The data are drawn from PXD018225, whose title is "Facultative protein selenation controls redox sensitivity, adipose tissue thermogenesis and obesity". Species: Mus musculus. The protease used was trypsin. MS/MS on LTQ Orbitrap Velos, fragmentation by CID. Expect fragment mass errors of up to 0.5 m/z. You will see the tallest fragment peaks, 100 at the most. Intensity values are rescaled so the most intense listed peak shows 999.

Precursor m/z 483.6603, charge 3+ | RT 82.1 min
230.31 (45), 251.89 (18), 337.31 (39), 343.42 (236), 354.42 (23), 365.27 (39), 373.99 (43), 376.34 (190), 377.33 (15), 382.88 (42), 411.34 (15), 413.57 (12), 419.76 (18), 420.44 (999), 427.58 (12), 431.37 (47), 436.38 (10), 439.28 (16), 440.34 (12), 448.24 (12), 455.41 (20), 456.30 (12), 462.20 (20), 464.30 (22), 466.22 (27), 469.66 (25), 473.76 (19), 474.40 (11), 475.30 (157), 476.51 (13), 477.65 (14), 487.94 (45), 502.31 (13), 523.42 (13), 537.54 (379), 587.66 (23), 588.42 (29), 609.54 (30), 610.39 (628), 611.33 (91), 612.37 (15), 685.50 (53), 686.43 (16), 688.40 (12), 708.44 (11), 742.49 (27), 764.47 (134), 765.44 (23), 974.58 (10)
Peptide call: [TMT6plex]-LPGLPGPLVK[TMT6plex]
ID confidence: confident
Other contenders: none close
Modified residues: a TMT 6/10/11-plex tag on the N-terminus and a TMT 6/10/11-plex tag on K10 | Calculated mass: 1447.9532 Da | Matched intensity: 84% | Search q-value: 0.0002 | Taxon: Mus musculus | Measured neutral mass: 1447.959 Da
Marked peaks:
| m/z | ion |
|---|---|
| 343.42 | y4 2+ |
| 354.42 | b5 2+ |
| 376.34 | y1 |
| 377.33 | y1 M+1 |
| 382.88 | b6 2+ |
| 420.44 | y6 2+ |
| 431.37 | b7 2+ |
| 475.30 | y2 |
| 487.94 | b8 2+ |
| 537.54 | b9 2+ |
| 588.42 | y3 |
| 610.39 | b4 |
| 611.33 | b4 M+1 |
| 685.50 | y4 |
| 686.43 | y4 M+1 |
| 742.49 | y5 |
| 764.47 | b6 |
| 765.44 | b6 M+1 |
| 974.58 | b8 |